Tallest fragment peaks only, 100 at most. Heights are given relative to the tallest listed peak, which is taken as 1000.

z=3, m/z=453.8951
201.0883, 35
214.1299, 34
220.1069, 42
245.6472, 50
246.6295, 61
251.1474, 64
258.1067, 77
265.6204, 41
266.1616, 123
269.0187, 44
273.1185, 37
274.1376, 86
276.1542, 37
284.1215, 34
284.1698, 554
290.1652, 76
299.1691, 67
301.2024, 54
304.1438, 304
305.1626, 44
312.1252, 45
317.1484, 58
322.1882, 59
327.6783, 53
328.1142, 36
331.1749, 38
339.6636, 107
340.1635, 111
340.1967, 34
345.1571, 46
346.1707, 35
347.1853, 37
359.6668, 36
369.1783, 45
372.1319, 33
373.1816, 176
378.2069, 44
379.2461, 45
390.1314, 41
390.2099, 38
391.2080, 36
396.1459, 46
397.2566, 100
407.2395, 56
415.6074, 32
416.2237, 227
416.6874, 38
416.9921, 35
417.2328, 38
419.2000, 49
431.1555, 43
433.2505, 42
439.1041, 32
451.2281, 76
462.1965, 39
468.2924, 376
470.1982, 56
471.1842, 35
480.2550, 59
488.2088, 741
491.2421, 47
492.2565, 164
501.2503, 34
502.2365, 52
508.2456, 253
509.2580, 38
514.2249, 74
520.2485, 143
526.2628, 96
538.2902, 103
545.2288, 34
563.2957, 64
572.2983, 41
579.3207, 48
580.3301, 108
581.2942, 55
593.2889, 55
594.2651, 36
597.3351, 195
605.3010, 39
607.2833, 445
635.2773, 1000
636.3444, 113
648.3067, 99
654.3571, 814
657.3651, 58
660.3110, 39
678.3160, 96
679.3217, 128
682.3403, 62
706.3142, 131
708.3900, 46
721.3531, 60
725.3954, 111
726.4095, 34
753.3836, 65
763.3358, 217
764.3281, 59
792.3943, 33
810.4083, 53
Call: DTRDFAGEAIHK [toss-up, 50%] or DTRDFAGEALHK [toss-up, 50%]
Neutral mass: 1358.663 Da
Labelled peaks for the leading candidate: y2 (284.1698), y3 (397.2566), y4 (468.2924), y5 (597.3351), y5²⁺ (299.1691), y6 (654.3571), y6²⁺ (327.6783), y7 (725.3954), y10²⁺ (572.2983), b3 (373.1816), b4 (488.2088), b5 (635.2773), b6 (706.3142), b7 (763.3358), b11²⁺ (607.2833), y2-H2O (266.1616), y3-H2O (379.2461), y5-H2O (579.3207), y5-H2O²⁺ (290.1652), y6-H2O (636.3444), y10-H2O²⁺ (563.2957), b4-H2O (470.1982), b4-NH3 (471.1842), a6 (678.3160), internal-EA (201.0883), internal-IH (251.1474), internal-AGE (258.1067), internal-AIH (322.1882), internal-RDF (419.2000), internal-EAIH (451.2281), internal-TRDF (520.2485)

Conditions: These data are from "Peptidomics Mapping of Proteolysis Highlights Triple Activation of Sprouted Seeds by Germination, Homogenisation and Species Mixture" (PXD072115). Endogenous peptides loaded on EvoTips; EvoSep One 30 samples-per-day method on a C18 Endurance column (15 cm), 44 min gradient; timsTOF Pro positive mode with TIMS and PASEF data-dependent acquisition, m/z 100-1700. Recorded on timsTOF Pro.